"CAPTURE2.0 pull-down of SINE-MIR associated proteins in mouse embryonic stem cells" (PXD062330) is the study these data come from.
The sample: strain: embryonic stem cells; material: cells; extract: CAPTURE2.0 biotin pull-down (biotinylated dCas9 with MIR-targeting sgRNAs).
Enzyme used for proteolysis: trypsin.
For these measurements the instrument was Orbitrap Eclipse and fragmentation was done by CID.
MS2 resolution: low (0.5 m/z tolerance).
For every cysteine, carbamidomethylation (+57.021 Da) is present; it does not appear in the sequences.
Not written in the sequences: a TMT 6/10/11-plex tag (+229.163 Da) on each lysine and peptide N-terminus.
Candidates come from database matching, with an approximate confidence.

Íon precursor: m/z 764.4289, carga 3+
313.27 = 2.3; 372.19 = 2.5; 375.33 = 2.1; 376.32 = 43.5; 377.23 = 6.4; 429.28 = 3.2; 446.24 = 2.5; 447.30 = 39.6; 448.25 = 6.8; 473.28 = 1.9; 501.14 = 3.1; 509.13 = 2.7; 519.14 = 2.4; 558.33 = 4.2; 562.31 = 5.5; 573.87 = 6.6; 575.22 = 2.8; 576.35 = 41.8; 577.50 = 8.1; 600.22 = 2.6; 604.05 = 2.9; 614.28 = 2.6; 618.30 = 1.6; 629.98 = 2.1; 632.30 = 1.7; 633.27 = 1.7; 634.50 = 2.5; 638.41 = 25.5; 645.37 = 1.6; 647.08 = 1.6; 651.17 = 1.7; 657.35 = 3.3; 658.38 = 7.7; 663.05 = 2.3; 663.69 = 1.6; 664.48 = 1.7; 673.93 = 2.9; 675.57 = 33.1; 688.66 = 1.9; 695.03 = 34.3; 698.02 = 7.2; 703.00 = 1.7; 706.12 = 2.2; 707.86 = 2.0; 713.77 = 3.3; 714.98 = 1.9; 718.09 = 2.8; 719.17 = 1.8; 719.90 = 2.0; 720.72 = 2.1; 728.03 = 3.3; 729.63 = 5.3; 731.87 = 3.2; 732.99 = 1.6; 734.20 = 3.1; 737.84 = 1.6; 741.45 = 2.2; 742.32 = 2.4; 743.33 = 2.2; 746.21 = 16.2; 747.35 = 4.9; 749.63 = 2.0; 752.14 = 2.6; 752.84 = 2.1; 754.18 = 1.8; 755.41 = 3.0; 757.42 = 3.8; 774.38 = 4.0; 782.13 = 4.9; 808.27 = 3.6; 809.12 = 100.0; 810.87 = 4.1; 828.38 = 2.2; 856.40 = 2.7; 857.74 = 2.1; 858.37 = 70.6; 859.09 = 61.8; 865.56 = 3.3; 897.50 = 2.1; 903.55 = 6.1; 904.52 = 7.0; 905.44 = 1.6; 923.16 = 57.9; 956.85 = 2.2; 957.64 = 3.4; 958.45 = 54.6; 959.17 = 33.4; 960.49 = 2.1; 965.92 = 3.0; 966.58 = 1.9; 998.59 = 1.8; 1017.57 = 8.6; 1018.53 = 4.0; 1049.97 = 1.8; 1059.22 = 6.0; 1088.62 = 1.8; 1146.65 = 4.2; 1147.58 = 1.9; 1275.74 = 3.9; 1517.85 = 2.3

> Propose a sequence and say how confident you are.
{"EDLAVFIEELEVVEAK": "99%"}

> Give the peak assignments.
376.32,y1
447.30,y2
576.35,y3
675.57,y4
903.55,y6
757.42,b5
904.52,b6
1017.57,b7
1146.65,b8
1275.74,b9
695.03,b10++
1517.85,b11
809.12,b12++
858.37,b13++
923.16,b14++
958.45,b15++
429.28,y2-H2O
558.33,y3-H2O
446.24,a2
377.23,y1 iso1
448.25,y2 iso1
577.50,y3 iso1
905.44,b6 iso1
1018.53,b7 iso1
1147.58,b8 iso1

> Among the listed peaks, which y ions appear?
y1, y2, y3, y4 and y6.

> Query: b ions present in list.
b5, b6, b7, b8, b9, b10, b11, b12, b13, b14 and b15.